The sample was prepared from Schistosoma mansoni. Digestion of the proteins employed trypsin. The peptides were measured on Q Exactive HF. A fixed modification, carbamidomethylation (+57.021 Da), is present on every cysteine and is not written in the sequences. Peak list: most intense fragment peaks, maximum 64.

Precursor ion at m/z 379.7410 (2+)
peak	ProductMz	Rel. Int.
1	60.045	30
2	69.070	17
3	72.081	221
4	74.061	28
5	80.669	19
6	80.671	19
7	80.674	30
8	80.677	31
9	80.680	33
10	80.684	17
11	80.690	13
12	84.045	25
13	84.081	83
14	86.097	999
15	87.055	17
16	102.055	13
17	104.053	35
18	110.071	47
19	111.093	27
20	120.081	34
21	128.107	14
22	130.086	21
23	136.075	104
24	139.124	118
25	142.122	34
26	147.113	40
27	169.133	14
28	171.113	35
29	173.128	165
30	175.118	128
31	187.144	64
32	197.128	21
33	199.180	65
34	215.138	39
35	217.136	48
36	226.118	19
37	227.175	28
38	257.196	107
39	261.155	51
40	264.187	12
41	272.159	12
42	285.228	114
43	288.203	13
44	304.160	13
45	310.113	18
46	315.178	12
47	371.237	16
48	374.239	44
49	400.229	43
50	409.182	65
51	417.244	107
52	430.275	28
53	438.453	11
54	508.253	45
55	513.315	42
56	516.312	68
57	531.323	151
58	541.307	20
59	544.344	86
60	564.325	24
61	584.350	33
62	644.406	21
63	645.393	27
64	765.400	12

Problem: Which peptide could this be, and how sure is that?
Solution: LTGLLNK (very high, 99%)

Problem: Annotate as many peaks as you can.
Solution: immonium T 74.061, immonium K-NH3 84.081, immonium L/I 86.097, immonium N 87.055, y1-NH3 130.086, y1 147.113, a2 187.144, b2-H2O 197.128, b2 215.138, y2 261.155, b3 272.159, y3 374.239, y5 544.344, y6 645.393
Likely co-fragmented peptide: VGHDVIVIER, charge 3, m/z 379.55; its peaks: y1 175.118, y2 304.160, b4 409.182, y3 417.244, b5 508.253, y4 516.312